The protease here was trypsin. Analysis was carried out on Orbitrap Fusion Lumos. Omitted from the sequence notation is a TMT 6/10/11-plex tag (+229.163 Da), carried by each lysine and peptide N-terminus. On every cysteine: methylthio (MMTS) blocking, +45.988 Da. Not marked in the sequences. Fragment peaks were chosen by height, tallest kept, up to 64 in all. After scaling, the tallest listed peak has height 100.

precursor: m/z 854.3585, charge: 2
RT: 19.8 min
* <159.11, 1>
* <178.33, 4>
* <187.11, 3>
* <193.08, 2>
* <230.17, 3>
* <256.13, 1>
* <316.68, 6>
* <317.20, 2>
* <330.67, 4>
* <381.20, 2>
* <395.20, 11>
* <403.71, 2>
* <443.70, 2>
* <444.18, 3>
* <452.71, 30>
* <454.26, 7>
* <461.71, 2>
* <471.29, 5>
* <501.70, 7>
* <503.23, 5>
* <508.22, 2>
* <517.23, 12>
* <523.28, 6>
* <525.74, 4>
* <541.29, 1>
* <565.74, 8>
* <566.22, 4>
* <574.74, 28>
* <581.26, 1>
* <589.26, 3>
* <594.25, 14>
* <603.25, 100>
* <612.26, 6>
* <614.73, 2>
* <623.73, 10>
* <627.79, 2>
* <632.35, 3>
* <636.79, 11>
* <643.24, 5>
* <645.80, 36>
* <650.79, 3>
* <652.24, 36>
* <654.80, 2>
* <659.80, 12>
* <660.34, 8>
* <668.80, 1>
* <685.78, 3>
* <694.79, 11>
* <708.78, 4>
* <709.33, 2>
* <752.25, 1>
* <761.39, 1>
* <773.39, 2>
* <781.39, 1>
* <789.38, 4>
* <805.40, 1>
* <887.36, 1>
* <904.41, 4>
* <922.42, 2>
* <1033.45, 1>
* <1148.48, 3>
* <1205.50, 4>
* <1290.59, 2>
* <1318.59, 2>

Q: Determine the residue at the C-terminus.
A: The residue is serine (S).

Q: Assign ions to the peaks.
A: 193.08 y2 | 317.20 b1 | 454.26 b2 | 887.36 b5 | 501.70 b6++ | 566.22 b7++ | 623.73 b8++ | 652.24 b9++ | 708.78 b10++ | 523.28 b3-H3PO4 | 603.25 b3-H2O | 660.34 b4-H3PO4 | 789.38 b5-H3PO4 | 904.41 b6-H3PO4 | 452.71 b6-H3PO4++ | 1033.45 b7-H3PO4 | 517.23 b7-H3PO4++ | 1148.48 b8-H3PO4 | 574.74 b8-H3PO4++ | 614.73 b8-H2O++ | 1205.50 b9-H3PO4 | 643.24 b9-H2O++ | 1318.59 b10-H3PO4 | 659.80 b10-H3PO4++ | 709.33 b11-H3PO4++ | 159.11 int(VS-CO) | 187.11 int(VS) | 230.17 intact tag

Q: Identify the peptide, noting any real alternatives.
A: SHS(+79.97)HEDEDGIVSS
Confidence: 0.99
Runners-up: none in contention

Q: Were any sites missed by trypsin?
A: None.

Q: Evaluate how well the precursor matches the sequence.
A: That is an error of +2.1 ppm, since the calculated m/z is 854.3567.

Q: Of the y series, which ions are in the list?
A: y2.

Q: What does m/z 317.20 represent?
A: The annotation at m/z 317.20 is b1, which stands for the first residue (S), charge 1+.